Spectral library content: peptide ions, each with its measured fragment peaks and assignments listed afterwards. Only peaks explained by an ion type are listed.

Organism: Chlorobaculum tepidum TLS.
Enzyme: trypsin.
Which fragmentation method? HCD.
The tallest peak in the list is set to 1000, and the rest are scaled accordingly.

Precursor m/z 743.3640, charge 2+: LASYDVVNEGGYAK
[185.128,629] [b2]
[187.107,79] [int DV-CO]
[215.102,60] [int DV]
[218.150,154] [y2]
[223.107,566] [int SY-CO]
[244.092,103] [int NE]
[251.102,168] [int SY]
[254.149,189] [b3-H2O]
[272.160,251] [b3]
[278.113,48] [int GGY]
[279.097,138] [int YD]
[343.160,44] [int VNE]
[348.119,33] [int SYD-H2O]
[349.149,34] [int GGYA]
[358.135,49] [int NEGG]
[366.129,483] [int SYD]
[378.164,42] [int YDV]
[381.213,136] [y3]
[437.166,116] [int ASYD]
[438.234,116] [y4]
[465.197,91] [int SYDV]
[495.256,445] [y5]
[532.240,68] [b5-H2O]
[550.250,51] [b5]
[606.288,56] [y6-H2O]
[624.299,244] [y6]
[649.319,37] [b6]
[720.327,45] [y7-H2O]
[721.316,97] [y7-NH3]
[738.341,784] [y7]
[837.410,1000] [y8]
[936.478,531] [y9]
[1033.494,34] [y10-H2O]
[1034.483,45] [y10-NH3]
[1051.505,827] [y10]
[1214.569,239] [y11]
[1301.600,479] [y12]
[1372.636,144] [y13]
Est. probability: 0.99